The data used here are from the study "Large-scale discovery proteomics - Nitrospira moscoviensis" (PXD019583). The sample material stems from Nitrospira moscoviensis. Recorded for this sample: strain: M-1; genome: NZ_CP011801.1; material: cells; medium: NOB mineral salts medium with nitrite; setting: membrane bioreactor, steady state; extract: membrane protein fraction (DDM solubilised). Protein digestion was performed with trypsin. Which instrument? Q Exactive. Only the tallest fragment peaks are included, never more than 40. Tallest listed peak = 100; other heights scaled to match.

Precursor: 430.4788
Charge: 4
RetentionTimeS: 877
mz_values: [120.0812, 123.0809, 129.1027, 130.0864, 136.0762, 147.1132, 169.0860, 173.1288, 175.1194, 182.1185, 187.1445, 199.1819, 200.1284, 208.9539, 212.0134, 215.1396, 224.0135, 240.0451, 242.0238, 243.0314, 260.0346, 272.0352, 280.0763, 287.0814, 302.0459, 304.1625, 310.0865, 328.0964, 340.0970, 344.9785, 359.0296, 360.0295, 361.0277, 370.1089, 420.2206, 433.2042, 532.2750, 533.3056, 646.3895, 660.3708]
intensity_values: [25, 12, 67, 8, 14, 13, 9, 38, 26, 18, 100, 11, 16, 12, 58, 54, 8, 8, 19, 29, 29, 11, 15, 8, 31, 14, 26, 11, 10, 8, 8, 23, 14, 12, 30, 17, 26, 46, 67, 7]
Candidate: SLHGM[Oxidation]KLEFKVEER (probable, 90%)
Chemical formula: C75H123N21O23S | Precursor mass error: +2.3 ppm | Share of listed intensity explained: 16% | Bond coverage: 5 of 13 | Observed mass: 1717.886 Da
Peak labels:
y(1): 175.1194
y(2): 304.1625
y(3): 433.2042
y(4): 532.2750
y(5): 660.3708
a(2): 173.1288
imm F: 120.0812